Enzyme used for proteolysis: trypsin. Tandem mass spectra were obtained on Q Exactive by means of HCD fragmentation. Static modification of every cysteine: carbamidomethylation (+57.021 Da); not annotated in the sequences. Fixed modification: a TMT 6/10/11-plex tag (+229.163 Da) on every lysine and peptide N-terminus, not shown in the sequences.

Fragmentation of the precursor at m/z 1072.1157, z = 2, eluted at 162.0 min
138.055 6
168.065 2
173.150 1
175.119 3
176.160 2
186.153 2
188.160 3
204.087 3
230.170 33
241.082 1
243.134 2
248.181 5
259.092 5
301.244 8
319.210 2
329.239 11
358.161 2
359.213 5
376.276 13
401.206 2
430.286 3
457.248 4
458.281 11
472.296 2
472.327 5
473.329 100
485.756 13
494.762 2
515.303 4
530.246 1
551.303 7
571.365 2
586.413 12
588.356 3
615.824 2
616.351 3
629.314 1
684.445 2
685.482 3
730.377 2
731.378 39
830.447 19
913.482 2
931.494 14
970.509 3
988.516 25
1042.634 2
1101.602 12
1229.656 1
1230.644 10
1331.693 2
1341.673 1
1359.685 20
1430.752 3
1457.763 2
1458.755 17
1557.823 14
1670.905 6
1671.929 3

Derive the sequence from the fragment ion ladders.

Precursor record: m/z 1072.1157 | charge 2+ | neutral mass 2142.217 Da.

y ions read from the C-terminal end; the starting point is water plus a proton (19.018):
y1 376.276: +357.258 = K(+229.16)
y2 473.329: +97.053 = P
y3 586.413: +113.084 = L/I
y4 685.482: +99.069 = V
y? 1042.634: +357.152 = residues left unassigned
End of the y ladder to MH+: 1100.59 = residues left unassigned

The b ions, taken from the N-terminus, build up from a proton (1.007):
b1 329.239: +328.232 = V with the terminal +229.16
b2 458.281: +129.042 = E
b3 515.303: +57.022 = G
b4 616.351: +101.048 = T
b5 731.378: +115.027 = D
b6 830.447: +99.069 = V
b7 931.494: +101.047 = T
b8 988.516: +57.022 = G
b9 1101.602: +113.086 = L/I
b10 1230.644: +129.042 = E
b11 1359.685: +129.041 = E
b12 1458.755: +99.070 = V
b13 1557.823: +99.068 = V
b14 1670.905: +113.082 = L/I
Last b -> MH+ - H2O (whole peptide): 454.31 = a gap (could be K(+229.16) + P, in either order)

Matched to VEGTDVTGIEEVVIPK, 2142.219 Da calc. Note that the steps do not separate L from I.

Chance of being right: 99%
Labelled peaks: y2+ = 473.329 | b5+ = 731.378 | tag ion = 230.170 | b8+ = 988.516 | b11+ = 1359.685 | b6+ = 830.447 | b12+ = 1458.755 | b13+ = 1557.823 | b7+ = 931.494 | y1+ = 376.276 | y3+ = 586.413 | b9+ = 1101.602 | b2+ = 458.281 | b1+ = 329.239 | b10+ = 1230.644 | a1+ = 301.244 | b14+ = 1670.905 | EE internal = 259.092 | b3+ = 515.303 | b8-H2O+ = 970.509 | a2+ = 430.286 | a12+ = 1430.752 | y4+ = 685.482 | a4+ = 588.356 | b4+ = 616.351 | a11+ = 1331.693 | b7-H2O+ = 913.482 | IE internal = 243.134 | EEV internal = 358.161 | y7+ = 1042.634 | TGIE internal = 401.206 | b11-H2O+ = 1341.673 | EE-H2O internal = 241.082